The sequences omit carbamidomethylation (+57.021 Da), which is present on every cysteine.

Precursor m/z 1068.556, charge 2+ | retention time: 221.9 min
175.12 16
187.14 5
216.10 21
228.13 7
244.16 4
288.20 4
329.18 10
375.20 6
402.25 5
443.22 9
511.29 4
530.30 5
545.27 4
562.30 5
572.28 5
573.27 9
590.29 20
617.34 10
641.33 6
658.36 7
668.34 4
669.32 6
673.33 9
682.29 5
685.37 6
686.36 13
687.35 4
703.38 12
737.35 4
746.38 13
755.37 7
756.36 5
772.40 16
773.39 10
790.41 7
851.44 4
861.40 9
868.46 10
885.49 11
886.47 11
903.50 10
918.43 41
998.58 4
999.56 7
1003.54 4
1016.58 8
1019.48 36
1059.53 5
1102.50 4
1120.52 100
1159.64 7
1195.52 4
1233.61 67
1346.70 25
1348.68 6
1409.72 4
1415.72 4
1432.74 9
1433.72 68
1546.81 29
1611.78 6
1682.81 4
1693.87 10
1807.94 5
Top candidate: TNLNFLSLITTGDESQNIR
Confidence: 99%
PTMs: none
Explained intensity: 83%
Ion assignments:
- 175.12: y1
- 216.10: b2
- 228.13: internal NL
- 288.20: y2
- 329.18: b3
- 375.20: internal LNF
- 402.25: y3
- 443.22: b4
- 530.30: y4
- 562.30: a5
- 572.28: b5-H2O
- 573.27: b5-NH3
- 590.29: b5
- 617.34: y5
- 685.37: b6-H2O
- 686.36: b6-NH3
- 703.38: b6
- 746.38: y6
- 772.40: b7-H2O
- 773.39: b7-NH3
- 790.41: b7
- 861.40: y7
- 885.49: b8-H2O
- 886.47: b8-NH3
- 903.50: b8
- 918.43: y8
- 998.58: b9-H2O
- 999.56: b9-NH3
- 1016.58: b9
- 1019.48: y9
- 1102.50: y10-H2O
- 1120.52: y10
- 1233.61: y11
- 1346.70: y12
- 1415.72: y13-H2O
- 1433.72: y13
- 1546.81: y14
- 1693.87: y15
- 1807.94: y16

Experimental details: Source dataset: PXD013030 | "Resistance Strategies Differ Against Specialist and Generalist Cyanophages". Experimental condition: organism: Synechococcus; treatment: cyanophage infection. Protease: trypsin. The measurements used Q Exactive as the mass spectrometer and HCD for fragmentation.